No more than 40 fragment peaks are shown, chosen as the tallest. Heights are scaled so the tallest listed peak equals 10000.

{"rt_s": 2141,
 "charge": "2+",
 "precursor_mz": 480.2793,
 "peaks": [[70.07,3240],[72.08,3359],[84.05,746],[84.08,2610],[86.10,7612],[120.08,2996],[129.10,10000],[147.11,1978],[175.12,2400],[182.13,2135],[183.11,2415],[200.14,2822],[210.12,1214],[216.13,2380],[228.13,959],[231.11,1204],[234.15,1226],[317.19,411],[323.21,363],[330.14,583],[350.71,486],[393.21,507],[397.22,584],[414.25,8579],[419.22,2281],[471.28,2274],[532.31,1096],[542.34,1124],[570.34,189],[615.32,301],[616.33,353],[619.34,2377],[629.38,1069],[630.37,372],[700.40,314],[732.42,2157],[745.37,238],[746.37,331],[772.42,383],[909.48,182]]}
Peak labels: 147.11 y1 +K, 234.15 y2 +S, 419.22 y5 +GGA, 532.31 y6 +L, 619.34 y7 +S, 732.42 y8 +L, 228.13 b2 +QV, 129.10 y1-H2O, 216.13 y2-H2O, 210.12 b2-H2O, 323.21 b3-H2O, 200.14 a2, 471.28 parent-H2O(2+), 72.08 V immonium, 84.05 Q-NH3 immonium, 84.08 K-NH3 immonium, 86.10 L/I immonium
Peptide call: QVLSLGGASK
Conf.: confident, 99%
Alternatives: -
Modifications: none
Monoisotopic mass: 958.5447 Da
Precursor error: -0.7 ppm
Intensity explained: 60%
Backbone bonds with an ion: 6 of 9
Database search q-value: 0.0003
Protein match: Protein Jumonji (Jarid2, Q62315)
Protein positions: 389-398
Precursor neutral mass: 958.544 Da
Order taken from the database: Q1-V2, G6-A8

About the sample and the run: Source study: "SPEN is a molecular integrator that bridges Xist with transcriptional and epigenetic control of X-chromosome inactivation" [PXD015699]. The biological material was derived from Mus musculus. Nuclear extracts from 50 million cells, sonication and Benzonase digestion, overnight GFP-trap magnetic agarose immunoprecipitation, five washes. Experimental condition: material: nuclear extract; extract: GFP-trap immunoprecipitate. Protein digestion was performed with trypsin. Acquired on Q Exactive HF-X with HCD.